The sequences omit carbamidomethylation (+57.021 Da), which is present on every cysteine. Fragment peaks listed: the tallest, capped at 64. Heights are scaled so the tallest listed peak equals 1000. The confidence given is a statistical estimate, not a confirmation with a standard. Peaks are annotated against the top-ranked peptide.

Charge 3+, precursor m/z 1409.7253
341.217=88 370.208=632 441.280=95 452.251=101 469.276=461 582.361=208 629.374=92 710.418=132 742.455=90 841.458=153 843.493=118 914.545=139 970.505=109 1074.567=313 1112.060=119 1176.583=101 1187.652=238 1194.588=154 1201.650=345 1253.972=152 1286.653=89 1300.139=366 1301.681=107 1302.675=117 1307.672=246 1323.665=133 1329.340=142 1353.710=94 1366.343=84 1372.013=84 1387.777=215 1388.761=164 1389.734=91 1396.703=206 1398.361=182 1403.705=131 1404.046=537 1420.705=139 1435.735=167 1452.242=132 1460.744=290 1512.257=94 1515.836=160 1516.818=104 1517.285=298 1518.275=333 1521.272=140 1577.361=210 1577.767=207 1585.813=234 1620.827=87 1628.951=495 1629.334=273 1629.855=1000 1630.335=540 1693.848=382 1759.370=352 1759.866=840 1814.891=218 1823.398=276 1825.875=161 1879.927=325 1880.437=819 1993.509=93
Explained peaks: y28^2+i 1629.86, y30^2+i 1759.87, y32^2+i 1880.44, b3 370.21, y28^2+2i 1630.34, precursor-NH3^3 1404.05, b4 469.28, y29^2 1693.85, b22^2 1300.14, y30^2 1759.37, y20^2 1201.65, y32^2 1879.93, y9 1074.57, y26^2 1517.29, y25^2 1460.74, y31^2 1823.40, y28^2 1629.33, b11 1307.67, y10 1187.65, y27^2 1585.81, y31-NH3^2 1814.89, y12 1387.78, b5 582.36, y24^2 1396.70, b12 1435.74, y12+i 1388.76, b16 1825.88, y13 1515.84, b10 1194.59, b7 841.46, y34^3 1329.34, b24^2 1420.71, y8 914.55, y25-NH3^2 1452.24, b6 710.42, precursor-H2O^3 1403.71, b19^2 1112.06, y7 843.49, y22^2 1302.68, b8 970.51, y13+i 1516.82, b4-NH3 452.25, b10-H2O 1176.58, a4 441.28, b26-NH3^2 1512.26, y34^2 1993.51, y5 629.37, y6 742.46, y33^3 1286.65, internal QVL 341.22, y28-NH3^2 1620.83, y35^3 1372.01
Top candidate: LQQVLQMESHIQSTSDRIQFNDLQSLLCATLQNVLR - 0.99
Modified residues: only the fixed ones
Elemental formula: C180H300N54O59S2
Calculated mass: 4226.1576 Da
Share of listed intensity explained: 85%
Protein's organism: Homo sapiens
Neutral mass: 4226.154 Da
Order not fixed by the main ion series: S13-T14, S15-D16, R17-Q19, F20-D22, S25-L26, Q32-R36

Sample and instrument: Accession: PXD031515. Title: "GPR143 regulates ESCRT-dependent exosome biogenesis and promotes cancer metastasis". The sample under study is from Homo sapiens. Analysis was carried out on Q Exactive.